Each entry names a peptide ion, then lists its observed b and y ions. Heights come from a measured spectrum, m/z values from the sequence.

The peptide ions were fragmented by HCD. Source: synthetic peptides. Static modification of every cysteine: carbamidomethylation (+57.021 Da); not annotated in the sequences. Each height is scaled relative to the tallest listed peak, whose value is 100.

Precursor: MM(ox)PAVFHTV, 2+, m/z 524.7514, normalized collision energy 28
110.0706	4% "immonium H"
219.1339	4% "y2"
279.0832	37% "b2"
356.1928	14% "y3"
385.7134	21% "y7^2"
415.6880	2% "b7^2"
447.1730	2% "b4"
459.2311	3% "y8^2"
466.2119	1% "b8^2"
503.2613	9% "y4"
602.3297	6% "y5"
673.3668	6% "y6"
693.3099	1% "b6"
770.4196	100% "y7"

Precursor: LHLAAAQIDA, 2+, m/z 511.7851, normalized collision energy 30
205.0819	54% "y2"
251.1503	13% "b2"
289.1765	13% "b6^2"
318.1660	8% "y3"
353.2057	18% "b7^2"
364.2343	14% "b3"
409.7478	2% "b8^2"
435.2714	12% "b4"
506.3085	30% "b5"
577.3456	53% "b6"
705.4042	100% "b7"
818.4883	17% "b8"
933.5153	3% "b9"

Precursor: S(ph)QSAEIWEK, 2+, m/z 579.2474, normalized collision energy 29
147.1128	68% "y1"
276.1554	34% "y2"
296.0642	15% "b2"
462.2347	74% "y3"
575.3188	42% "y4"
704.3614	52% "y5"
775.3985	87% "y6"
862.4305	100% "y7"

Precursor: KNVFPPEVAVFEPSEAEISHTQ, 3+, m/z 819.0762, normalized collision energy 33
147.0764	62% "y1"
248.1241	18% "y2"
342.2136	8% "b3"
385.1830	48% "y3"
406.7187	16% "b7^2"
456.2529	33% "b8^2"
472.2150	51% "y4"
489.2820	54% "b4"
491.7715	47% "b9^2"
541.3057	10% "b10^2"
549.7567	72% "y10^2"
585.2991	26% "y5"
586.3348	13% "b5"
714.3417	28% "y6"
785.3788	27% "y7"
812.4301	52% "b7"
911.4985	27% "b8"
914.4214	12% "y8"
982.5356	65% "b9"
983.9733	5% "y18^2"
1001.4534	23% "y9"
1081.6040	45% "b10"
1098.5062	100% "y10"
1227.5488	8% "y11"
1228.6725	9% "b11"
1357.7151	14% "b12"
1374.6172	7% "y12"

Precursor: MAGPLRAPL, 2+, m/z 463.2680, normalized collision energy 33
132.1019	2% "y1"
203.0849	20% "b2"
229.1547	14% "y2"
260.1064	8% "b3"
300.1918	3% "y3"
333.7185	29% "y6^2"
362.2292	9% "y7^2"
456.2929	12% "y4"
569.3770	19% "y5"
626.3443	6% "b6"
666.4297	26% "y6"
697.3814	4% "b7"
723.4512	100% "y7"
794.4883	60% "y8"

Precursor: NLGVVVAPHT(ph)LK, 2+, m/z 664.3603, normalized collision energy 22
147.1128	5% "y1"
228.1343	37% "b2"
260.1969	4% "y2"
285.1557	38% "b3"
384.2242	58% "b4"
441.2109	3% "y3"
472.7519	4% "y8^2"
483.2926	31% "b5"
522.2861	5% "y9^2"
550.7968	42% "y10^2"
582.3610	21% "b6"
607.3389	11% "y11^2"
653.3981	14% "b7"
675.3226	41% "y5"
746.3597	59% "y6"
845.4281	64% "y7"
944.4965	100% "y8"
1043.5649	15% "y9"
1100.5864	55% "y10"
1181.6078	5% "b11"

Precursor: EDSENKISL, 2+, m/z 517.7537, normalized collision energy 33
132.1019	69% "y1"
219.1339	100% "y2"
245.0768	17% "b2"
332.1089	4% "b3"
460.3130	13% "y4"
574.3559	22% "y5"
703.2893	5% "b6"
703.3985	6% "y6"
790.4305	13% "y7"
816.3734	17% "b7"
903.4054	4% "b8"
905.4575	6% "y8"

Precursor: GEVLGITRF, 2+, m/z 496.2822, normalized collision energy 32
166.0863	4% "y1"
187.0713	39% "b2"
286.1397	32% "b3"
322.1874	2% "y2"
353.7159	1% "y6^2"
399.2238	1% "b4"
423.2350	11% "y3"
536.3191	10% "y4"
593.3406	100% "y5"
706.4246	61% "y6"
805.4930	16% "y7"
826.4781	2% "b8"

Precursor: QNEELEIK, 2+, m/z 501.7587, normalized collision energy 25
147.1128	61% "y1"
243.1088	13% "b2"
260.1969	100% "y2"
372.1514	2% "b3"
380.7080	2% "y6^2"
389.2395	61% "y3"
437.7295	2% "y7^2"
502.3235	73% "y4"
614.2780	3% "b5"
631.3661	52% "y5"
743.3206	7% "b6"
760.4087	56% "y6"
856.4047	2% "b7"
874.4517	23% "y7"

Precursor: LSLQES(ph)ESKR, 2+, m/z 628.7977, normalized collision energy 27
175.1190	35% "y1"
201.1234	30% "b2"
303.2139	10% "y2"
390.2459	11% "y3"
442.2660	9% "b4"
472.1977	5% "y7^2"
519.2885	15% "y4"
528.7397	100% "y8^2"
571.3086	55% "b5"
572.2557	78% "y9^2"
686.2869	24% "y5"
815.3295	24% "y6"
943.3881	11% "y7"
1056.4722	14% "y8"
1143.5042	9% "y9"

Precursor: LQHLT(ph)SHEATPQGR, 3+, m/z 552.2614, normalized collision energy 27
175.1190	2% "y1"
229.1295	8% "y4^2"
232.1404	2% "y2"
242.1499	30% "b2"
379.2088	18% "b3"
448.2227	5% "y8^2"
449.2025	10% "b7^2"
457.2518	40% "y4"
491.7387	17% "y9^2"
492.2929	2% "b4"
513.7239	14% "b8^2"
549.2424	12% "b9^2"
558.2994	22% "y5"
582.2457	4% "y10^2"
599.7662	9% "b10^2"
629.3365	42% "y6"
638.7877	11% "y11^2"
707.3172	100% "y12^2"
758.3792	26% "y7"
897.3978	2% "b7"
982.4701	3% "y9"